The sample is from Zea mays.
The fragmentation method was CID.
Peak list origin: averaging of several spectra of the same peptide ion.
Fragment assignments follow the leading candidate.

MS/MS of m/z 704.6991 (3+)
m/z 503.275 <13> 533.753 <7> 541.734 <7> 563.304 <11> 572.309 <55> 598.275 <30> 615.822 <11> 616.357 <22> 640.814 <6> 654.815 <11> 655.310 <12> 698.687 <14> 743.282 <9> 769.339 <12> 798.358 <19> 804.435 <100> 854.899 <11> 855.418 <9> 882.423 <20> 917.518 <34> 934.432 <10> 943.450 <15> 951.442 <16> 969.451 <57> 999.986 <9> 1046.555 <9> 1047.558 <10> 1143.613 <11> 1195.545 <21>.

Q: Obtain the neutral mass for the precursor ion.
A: Taking the proton mass 1.00728 off the m/z and then multiplying by 3 gives 2111.075 Da.

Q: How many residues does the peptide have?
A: Length: 19 residues.

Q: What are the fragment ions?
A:
| m/z | ion |
|---|---|
| 503.28 | y4 |
| 616.36 | y5 +L |
| 804.44 | y7 +TS |
| 917.52 | y8 +L |
| 1046.56 | y9 +E |
| 1143.61 | y10 +P |
| 572.31 | y10++ |
| 615.82 | y11++ +S |
| 943.45 | y17++ |
| 999.99 | y18++ +L |
| 769.34 | b7 |
| 882.42 | b8 +L |
| 969.45 | b9 +S |
| 533.75 | b10++ +P |
| 1195.55 | b11 +E |
| 598.28 | b11++ |
| 654.82 | b12++ +L |
| 563.30 | y10-H2O++ |
| 934.43 | y17-H2O++ |
| 951.44 | b9-H2O |
| 698.69 | parent-H2O+++ |
| 655.31 | b12++ isotope |
| 1047.56 | y9 isotope |

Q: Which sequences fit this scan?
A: ILC[Carbamidomethyl]MHGGLSPELTSLDQIK (prob. 0.99)

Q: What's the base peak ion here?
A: The peak at m/z 804.435 is y7: the last 7 residues (TSLDQIK), charge 1+.